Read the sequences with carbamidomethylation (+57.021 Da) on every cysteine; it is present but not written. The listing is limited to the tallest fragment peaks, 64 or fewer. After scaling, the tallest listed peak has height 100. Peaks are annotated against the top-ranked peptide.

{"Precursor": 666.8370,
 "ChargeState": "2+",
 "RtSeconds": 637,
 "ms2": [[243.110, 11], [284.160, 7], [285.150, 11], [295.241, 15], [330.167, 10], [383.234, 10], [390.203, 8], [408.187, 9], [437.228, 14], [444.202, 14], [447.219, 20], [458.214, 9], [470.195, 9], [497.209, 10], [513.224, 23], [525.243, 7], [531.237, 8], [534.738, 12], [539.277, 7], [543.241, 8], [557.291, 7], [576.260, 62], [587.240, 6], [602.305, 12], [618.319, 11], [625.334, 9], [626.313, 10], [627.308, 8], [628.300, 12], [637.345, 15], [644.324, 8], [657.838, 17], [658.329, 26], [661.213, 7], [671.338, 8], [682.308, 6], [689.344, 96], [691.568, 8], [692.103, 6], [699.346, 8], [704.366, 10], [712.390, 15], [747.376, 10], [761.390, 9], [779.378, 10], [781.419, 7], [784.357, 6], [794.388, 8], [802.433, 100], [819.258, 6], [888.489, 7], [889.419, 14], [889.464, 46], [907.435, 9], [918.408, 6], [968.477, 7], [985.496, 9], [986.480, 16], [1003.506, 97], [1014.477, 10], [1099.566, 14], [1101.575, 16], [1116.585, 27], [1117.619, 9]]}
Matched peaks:
| m/z | ion |
|---|---|
| 330.17 | b3 |
| 390.20 | y4 |
| 444.20 | b4 |
| 447.22 | y5 |
| 513.22 | b5-H2O |
| 531.24 | b5 |
| 576.26 | y6 |
| 626.31 | b6-H2O |
| 627.31 | b6-NH3 |
| 644.32 | b6 |
| 657.84 | prec-H2O++ |
| 658.33 | prec-NH3++ |
| 671.34 | y7-H2O |
| 689.34 | y7 |
| 802.43 | y8 |
| 889.46 | y9 |
| 985.50 | y10-H2O |
| 986.48 | y10-NH3 |
| 1003.51 | y10 |
| 1099.57 | y11-NH3 |
| 1116.59 | y11 |
Putative peptide: SELNSLLEGGEGK 0.99
Modifications: none
Mass error: +1.9 ppm
Intensity explained: 61%
From protein: WD repeat-containing protein 35 (Wdr35, Q8BND3)
Organism: Mus musculus
Stretches of unproven order: S1-E2, G10-K13

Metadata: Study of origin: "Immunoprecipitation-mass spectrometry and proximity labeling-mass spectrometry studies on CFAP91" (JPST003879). The specimen is from Mus musculus. Recorded for this sample: method: nanoLC-MS/MS, timsTOF Pro. Protein cleavage by trypsin.